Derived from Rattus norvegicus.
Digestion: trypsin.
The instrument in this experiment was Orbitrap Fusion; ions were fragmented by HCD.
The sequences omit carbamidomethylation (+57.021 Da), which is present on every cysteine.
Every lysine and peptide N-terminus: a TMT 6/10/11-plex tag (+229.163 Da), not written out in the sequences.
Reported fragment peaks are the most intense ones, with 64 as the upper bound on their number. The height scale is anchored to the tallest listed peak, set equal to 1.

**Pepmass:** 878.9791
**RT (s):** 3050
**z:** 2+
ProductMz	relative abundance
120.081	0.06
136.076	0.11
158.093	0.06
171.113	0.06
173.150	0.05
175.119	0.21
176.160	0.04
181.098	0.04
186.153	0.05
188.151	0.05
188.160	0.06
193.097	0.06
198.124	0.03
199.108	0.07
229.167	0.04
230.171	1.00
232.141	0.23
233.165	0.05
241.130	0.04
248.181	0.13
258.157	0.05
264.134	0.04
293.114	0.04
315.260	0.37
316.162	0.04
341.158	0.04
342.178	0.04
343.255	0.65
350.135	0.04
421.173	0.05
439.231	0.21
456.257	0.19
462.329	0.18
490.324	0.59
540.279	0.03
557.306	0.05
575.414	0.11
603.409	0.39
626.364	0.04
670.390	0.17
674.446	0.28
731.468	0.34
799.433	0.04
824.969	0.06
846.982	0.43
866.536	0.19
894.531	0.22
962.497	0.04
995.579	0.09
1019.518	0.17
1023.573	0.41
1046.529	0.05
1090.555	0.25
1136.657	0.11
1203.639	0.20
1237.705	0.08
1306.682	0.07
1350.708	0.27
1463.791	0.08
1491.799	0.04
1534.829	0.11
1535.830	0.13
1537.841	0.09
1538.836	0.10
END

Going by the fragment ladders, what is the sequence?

The precursor has m/z 878.9791 and charge 2+, which gives a neutral mass of 1755.944 Da.

With a proton (1.007) as the starting point, the b ladder from the N-terminus reads:
b1 343.255: +342.248 = L/I with the terminal +229.16
b2 490.324: +147.069 = F
b3 603.409: +113.085 = L/I
b4 674.446: +71.037 = A
b5 731.468: +57.022 = G
b6 894.531: +163.063 = Y
b7 1023.573: +129.042 = E
b8 1136.657: +113.084 = L/I
b9 1237.705: +101.048 = T
From the end of the b ladder to the whole peptide (MH+, less water): 501.24 = an open gap

Combined: LFLAGYELT<501.24>. These steps give only the mass of each gap. Leu and Ile weigh the same, so both are written L.

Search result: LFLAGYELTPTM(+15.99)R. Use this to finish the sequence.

501.24 Da is PTM(+15.99)R, whose residues add up to 501.237.
Peptide mass: 1755.943 Da (calculated).

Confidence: very high, 99%
Fragment matches:
120.081,F immonium
136.076,Y immonium
158.093,y1-NH3+
171.113,internal TP-CO
175.119,y1+
181.098,internal TP-H2O
199.108,internal TP
230.171,cleaved tag
258.157,y2-CH4SO+
293.114,internal YE
315.260,a1+
343.255,b1+
350.135,internal GYE
421.173,internal AGYE
456.257,y4-CH4SO+
462.329,a2+
490.324,b2+
557.306,y5-CH4SO+
575.414,a3+
603.409,b3+
670.390,y6-CH4SO+
674.446,b4+
731.468,b5+
799.433,y7-CH4SO+
846.982,precursor-CH4SO++
866.536,a6+
894.531,b6+
962.497,y8-CH4SO+
995.579,a7+
1019.518,y9-CH4SO+
1023.573,b7+
1090.555,y10-CH4SO+
1136.657,b8+
1203.639,y11-CH4SO+
1237.705,b9+
1350.708,y12-CH4SO+